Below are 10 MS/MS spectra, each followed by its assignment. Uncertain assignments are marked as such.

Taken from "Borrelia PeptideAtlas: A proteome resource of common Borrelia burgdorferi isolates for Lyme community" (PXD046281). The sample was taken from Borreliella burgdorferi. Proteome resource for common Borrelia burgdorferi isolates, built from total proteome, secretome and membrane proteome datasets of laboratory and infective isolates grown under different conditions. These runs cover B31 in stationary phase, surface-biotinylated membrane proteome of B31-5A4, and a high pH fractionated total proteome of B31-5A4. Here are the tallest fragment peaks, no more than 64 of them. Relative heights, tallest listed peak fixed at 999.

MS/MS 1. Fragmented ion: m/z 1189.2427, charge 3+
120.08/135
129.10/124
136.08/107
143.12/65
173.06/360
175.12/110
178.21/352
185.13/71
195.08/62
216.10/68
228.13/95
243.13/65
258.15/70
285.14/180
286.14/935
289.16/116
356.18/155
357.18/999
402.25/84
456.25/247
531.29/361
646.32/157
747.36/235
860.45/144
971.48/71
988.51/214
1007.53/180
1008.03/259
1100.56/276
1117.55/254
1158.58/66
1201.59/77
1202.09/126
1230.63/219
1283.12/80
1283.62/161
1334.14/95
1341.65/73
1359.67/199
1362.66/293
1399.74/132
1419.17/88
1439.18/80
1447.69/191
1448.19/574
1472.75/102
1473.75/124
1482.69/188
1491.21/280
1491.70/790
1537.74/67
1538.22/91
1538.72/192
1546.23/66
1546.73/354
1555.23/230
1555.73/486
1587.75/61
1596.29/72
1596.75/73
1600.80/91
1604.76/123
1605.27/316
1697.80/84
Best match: none found

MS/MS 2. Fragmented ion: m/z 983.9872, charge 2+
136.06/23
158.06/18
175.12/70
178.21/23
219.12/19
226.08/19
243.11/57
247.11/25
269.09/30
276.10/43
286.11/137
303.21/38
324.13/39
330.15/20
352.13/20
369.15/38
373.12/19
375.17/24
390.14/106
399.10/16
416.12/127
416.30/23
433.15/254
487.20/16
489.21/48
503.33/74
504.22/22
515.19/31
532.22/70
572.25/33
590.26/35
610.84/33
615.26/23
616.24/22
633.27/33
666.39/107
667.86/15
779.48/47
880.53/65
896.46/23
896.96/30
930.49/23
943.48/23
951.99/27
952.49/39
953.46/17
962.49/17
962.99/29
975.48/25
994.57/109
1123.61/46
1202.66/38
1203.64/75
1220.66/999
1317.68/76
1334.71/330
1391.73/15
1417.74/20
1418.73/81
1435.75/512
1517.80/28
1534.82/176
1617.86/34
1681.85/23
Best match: [+42.0106]-N[+0.9840]QM[+15.9949]VTNPENTIYSIKR
Reliability: leaning, 65%
Alternatives: [+42.0106]-NQ[+0.9840]M[+15.9949]VTNPENTIYSIKR [doubtful, 25%]
Assignments (first sequence): 1220.66 [y10] | 1435.75 [y12] | 1334.71 [y11] | 1534.82 [y13] | 994.57 [y8] | 666.39 [y5] | 1418.73 [y12-NH3] | 1317.68 [y11-NH3] | 1203.64 [y10-NH3] | 503.33 [y4] | 175.12 [y1] | 880.53 [y7] | 779.48 [y6] | 1123.61 [y9] | 276.10 [internal-QM[+15.9949]] | 952.49 [precursor-CH4SO++ 13C] | 1202.66 [y10-H2O] | 303.21 [y2] | 1617.86 [y14-CH4SO] | 610.84 [y10++] | 896.96 [y15-H2O++ 13C] | 1517.80 [y13-NH3] | 951.99 [precursor-CH4SO++] | 975.48 [precursor-NH3++] | 247.11 [internal-M[+15.9949]V] | 375.17 [internal-QM[+15.9949]V] | 1681.85 [y14] | 896.46 [y15-H2O++] | 416.30 [y3] | 1417.74 [y12-H2O] | 219.12 [internal-M[+15.9949]V-CO] | 667.86 [y11++]

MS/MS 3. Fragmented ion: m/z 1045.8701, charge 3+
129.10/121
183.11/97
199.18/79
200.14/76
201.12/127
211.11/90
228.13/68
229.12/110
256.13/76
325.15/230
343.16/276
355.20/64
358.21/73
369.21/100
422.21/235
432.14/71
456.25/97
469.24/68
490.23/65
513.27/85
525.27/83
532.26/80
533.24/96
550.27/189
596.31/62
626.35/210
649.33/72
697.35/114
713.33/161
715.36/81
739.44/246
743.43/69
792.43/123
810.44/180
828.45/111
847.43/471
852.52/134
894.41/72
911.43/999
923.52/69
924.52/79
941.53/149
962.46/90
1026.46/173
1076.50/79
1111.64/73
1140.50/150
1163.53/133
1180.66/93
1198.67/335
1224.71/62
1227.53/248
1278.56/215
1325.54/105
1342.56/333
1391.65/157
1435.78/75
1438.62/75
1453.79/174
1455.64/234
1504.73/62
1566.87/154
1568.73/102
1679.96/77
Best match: EVNLSATLIKEPSAIIIDSNDPTYQM[+15.9949]QK via the M+1 peak
Reliability: confident, 99%
Assignments: 911.43 [y7] | 847.43 [y7-CH4SO] | 1198.67 [b11] | 1342.56 [y11] | 343.16 [b3] | 1227.53 [y10] | 422.21 [y3] | 1455.64 [y12] | 325.15 [b3-H2O] | 1278.56 [y11-CH4SO] | 550.27 [y4] | 810.44 [b8-H2O] | 1453.79 [b14] | 1026.46 [y8] | 713.33 [y5] | 1391.65 [y12-CH4SO] | 1566.87 [b15] | 1140.50 [y9] | 941.53 [b9] | 1163.53 [y10-CH4SO] | 201.12 [a2] | 129.10 [y1-H2O] | 697.35 [b7-H2O] | 828.45 [b8] | 229.12 [b2] | 1325.54 [y11-NH3] | 1568.73 [y13] | 369.21 [internal-PSAI] | 456.25 [b4] | 533.24 [y4-NH3] | 1180.66 [b11-H2O] | 211.11 [b2-H2O] | 962.46 [y8-CH4SO] | 525.27 [b5-H2O] | 715.36 [b7] | 532.26 [y4-H2O] | 924.52 [b9-H2O 13C] | 1076.50 [y9-CH4SO] | 1679.96 [b16] | 256.13 [internal-PSA] | 200.14 [internal-NL-CO] | 1435.78 [b14-H2O] | 1438.62 [y12-NH3] | 358.21 [y3-CH4SO] | 649.33 [y5-CH4SO] | 894.41 [y7-NH3] | 432.14 [internal-DSND] | 923.52 [b9-H2O] | 228.13 [internal-NL] | 490.23 [internal-PTYQ] | 355.20 [internal-KEP] | 1504.73 [y13-CH4SO] | 596.31 [b6-H2O]

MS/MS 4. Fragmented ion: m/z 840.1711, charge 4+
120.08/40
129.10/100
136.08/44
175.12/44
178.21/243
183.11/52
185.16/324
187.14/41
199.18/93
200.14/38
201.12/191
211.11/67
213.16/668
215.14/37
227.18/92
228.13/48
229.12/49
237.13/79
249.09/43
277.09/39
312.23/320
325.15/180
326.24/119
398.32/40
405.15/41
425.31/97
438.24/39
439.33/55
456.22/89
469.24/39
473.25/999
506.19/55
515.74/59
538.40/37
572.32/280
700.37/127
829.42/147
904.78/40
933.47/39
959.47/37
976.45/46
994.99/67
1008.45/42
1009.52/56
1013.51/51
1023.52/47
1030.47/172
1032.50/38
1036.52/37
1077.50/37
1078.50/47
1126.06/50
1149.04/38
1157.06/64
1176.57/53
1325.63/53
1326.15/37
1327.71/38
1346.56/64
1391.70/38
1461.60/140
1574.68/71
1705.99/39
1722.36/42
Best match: unknown

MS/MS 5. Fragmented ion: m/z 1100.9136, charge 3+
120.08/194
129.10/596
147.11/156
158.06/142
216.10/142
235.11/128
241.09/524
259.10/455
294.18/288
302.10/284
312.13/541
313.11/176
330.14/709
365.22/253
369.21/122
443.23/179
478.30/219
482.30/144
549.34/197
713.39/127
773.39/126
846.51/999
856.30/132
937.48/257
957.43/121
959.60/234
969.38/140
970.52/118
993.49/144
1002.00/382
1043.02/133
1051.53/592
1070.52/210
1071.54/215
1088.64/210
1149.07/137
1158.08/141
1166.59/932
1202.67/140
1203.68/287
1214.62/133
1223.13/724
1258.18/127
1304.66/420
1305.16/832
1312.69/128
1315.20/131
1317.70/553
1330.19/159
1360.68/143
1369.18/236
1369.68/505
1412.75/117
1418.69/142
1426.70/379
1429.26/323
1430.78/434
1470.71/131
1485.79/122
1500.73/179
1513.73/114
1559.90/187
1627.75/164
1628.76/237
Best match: no confident match

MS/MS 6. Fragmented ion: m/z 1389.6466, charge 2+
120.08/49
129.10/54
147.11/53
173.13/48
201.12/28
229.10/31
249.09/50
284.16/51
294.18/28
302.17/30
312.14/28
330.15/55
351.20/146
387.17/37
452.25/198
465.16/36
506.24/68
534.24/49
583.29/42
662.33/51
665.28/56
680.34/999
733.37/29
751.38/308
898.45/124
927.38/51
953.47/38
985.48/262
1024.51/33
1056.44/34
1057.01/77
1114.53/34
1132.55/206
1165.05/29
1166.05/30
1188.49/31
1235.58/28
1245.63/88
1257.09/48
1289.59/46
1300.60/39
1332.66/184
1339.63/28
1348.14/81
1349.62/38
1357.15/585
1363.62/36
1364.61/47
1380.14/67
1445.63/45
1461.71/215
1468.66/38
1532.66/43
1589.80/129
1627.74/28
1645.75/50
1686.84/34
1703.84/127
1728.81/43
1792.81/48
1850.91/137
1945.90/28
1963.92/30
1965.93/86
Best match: ISTM[+15.9949]TDFDFNKESLFSFAPMTGFK via the M+1 peak
Reliability: confident, 99%
Assignments: 680.34 [y6] | 1357.15 [precursor-CH4SO++] | 751.38 [y7] | 985.48 [y9] | 1461.71 [y13] | 1132.55 [y10] | 452.25 [y4] | 1332.66 [y12] | 351.20 [y3] | 1850.91 [y16] | 1589.80 [y14] | 1703.84 [y15] | 898.45 [y8] | 1245.63 [y11] | 1965.93 [y17] | 1057.01 [y18++] | 1380.14 [precursor-H2O++] | 665.28 [b6] | 330.15 [internal-PMT] | 129.10 [y1-H2O] | 147.11 [y1] | 284.16 [b3-H2O] | 927.38 [b8] | 662.33 [y6-H2O] | 1645.75 [b14] | 249.09 [internal-TM[+15.9949]] | 120.08 [Imm-F] | 534.24 [internal-PMTGF] | 1792.81 [b15] | 173.13 [a2] | 1445.63 [b12] | 1532.66 [b13] | 1728.81 [b15-CH4SO] | 583.29 [y5] | 1468.66 [b13-CH4SO] | 387.17 [internal-PMTG] | 465.16 [internal-TM[+15.9949]TD] | 1114.53 [y19++] | 1056.44 [b9-H2O] | 1188.49 [b10] | 229.10 [internal-PM] | 302.17 [b3] | 1165.05 [y20++] | 733.37 [y7-H2O] | 201.12 [b2] | 294.18 [y2] | 312.14 [internal-PMT-H2O] | 1627.74 [b14-H2O]

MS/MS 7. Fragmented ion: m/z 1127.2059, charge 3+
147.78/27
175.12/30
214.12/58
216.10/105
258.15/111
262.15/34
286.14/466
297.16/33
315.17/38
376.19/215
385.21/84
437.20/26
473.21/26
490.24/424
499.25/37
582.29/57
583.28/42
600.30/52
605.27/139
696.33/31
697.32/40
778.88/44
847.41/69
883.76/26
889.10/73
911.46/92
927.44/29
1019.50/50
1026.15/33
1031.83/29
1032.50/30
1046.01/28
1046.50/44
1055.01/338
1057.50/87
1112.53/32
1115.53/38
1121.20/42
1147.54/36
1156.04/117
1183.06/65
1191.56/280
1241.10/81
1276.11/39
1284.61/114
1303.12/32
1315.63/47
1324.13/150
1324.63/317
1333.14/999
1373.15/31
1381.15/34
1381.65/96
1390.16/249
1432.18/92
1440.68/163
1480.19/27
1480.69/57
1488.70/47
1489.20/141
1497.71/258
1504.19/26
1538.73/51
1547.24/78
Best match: unidentified

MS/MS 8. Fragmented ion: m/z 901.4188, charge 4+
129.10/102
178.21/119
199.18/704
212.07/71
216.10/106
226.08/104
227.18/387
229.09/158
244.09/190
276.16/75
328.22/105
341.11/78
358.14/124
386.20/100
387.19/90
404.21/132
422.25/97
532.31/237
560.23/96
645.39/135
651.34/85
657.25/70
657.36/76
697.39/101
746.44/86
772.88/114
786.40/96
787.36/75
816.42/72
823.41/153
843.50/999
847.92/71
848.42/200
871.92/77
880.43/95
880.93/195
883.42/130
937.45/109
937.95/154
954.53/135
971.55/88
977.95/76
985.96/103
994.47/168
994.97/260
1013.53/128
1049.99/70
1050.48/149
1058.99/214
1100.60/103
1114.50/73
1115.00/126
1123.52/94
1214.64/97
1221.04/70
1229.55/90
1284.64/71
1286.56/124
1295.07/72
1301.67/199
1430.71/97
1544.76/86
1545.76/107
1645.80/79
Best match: IITTNNENIDNNEENNNTNESNEQPTLKQEK via the M+1 peak
Reliability: fairly confident, 90%
Assignments: 843.50 [y7] | 199.18 [a2] | 227.18 [b2] | 994.97 [y17++ 13C] | 532.31 [y4] | 1058.99 [y18++] | 1301.67 [y11] | 880.93 [y15++ 13C] | 244.09 [internal-NE] | 994.47 [y17++] | 229.09 [internal-NN] | 937.95 [y16++ 13C] | 823.41 [y14++] | 1050.48 [y18-NH3++] | 954.53 [y8-NH3] | 645.39 [y5] | 404.21 [y3] | 883.42 [b8-NH3] | 1013.53 [b9] | 1115.00 [y19-NH3++] | 358.14 [internal-NNE] | 1286.56 [y22-NH3++] | 772.88 [y13++] | 937.45 [y16++] | 1545.76 [y13 13C] | 216.10 [internal-TN] | 328.22 [b3] | 226.08 [internal-NE-H2O] | 985.96 [y17-NH3++] | 1100.60 [y9] | 129.10 [y1-H2O] | 697.39 [internal-PTLKQE] | 386.20 [y3-H2O] | 422.25 [y7++] | 1214.64 [y10] | 1430.71 [y12] | 786.40 [b7] | 880.43 [y15++] | 1123.52 [y19++] | 387.19 [y3-NH3] | 971.55 [y8] | 1544.76 [y13] | 746.44 [y6] | 651.34 [y11++] | 1645.80 [y14] | 871.92 [y15-NH3++] | 657.36 [b6] | 787.36 [y20+++] | 276.16 [y2] | 1295.07 [y22++] | 1284.64 [y11-NH3] | 1049.99 [y18-H2O++]

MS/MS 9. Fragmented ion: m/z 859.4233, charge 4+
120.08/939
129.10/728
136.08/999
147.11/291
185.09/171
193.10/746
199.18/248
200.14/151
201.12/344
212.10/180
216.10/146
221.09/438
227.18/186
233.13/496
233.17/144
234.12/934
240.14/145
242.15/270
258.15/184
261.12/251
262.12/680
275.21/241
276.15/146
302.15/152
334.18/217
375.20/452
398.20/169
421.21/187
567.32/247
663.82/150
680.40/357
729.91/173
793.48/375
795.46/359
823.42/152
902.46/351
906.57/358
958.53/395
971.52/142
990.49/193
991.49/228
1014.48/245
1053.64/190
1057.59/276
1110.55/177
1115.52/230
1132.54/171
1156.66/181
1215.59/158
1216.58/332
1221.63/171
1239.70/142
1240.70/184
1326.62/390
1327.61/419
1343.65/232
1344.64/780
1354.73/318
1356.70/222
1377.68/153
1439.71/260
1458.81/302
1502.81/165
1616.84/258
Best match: unknown

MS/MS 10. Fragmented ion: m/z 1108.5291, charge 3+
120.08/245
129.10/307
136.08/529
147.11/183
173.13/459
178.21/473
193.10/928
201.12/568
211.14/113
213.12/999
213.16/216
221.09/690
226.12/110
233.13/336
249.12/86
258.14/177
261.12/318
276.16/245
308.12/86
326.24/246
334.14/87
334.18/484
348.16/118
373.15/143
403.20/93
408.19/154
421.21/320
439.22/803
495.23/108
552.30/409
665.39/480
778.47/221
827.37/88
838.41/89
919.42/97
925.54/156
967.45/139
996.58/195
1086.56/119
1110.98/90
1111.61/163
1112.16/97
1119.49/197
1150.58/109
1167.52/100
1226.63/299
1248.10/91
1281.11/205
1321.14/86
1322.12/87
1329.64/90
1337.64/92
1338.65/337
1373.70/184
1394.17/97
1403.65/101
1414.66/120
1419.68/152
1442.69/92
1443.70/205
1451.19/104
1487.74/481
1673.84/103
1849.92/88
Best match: no peptide assigned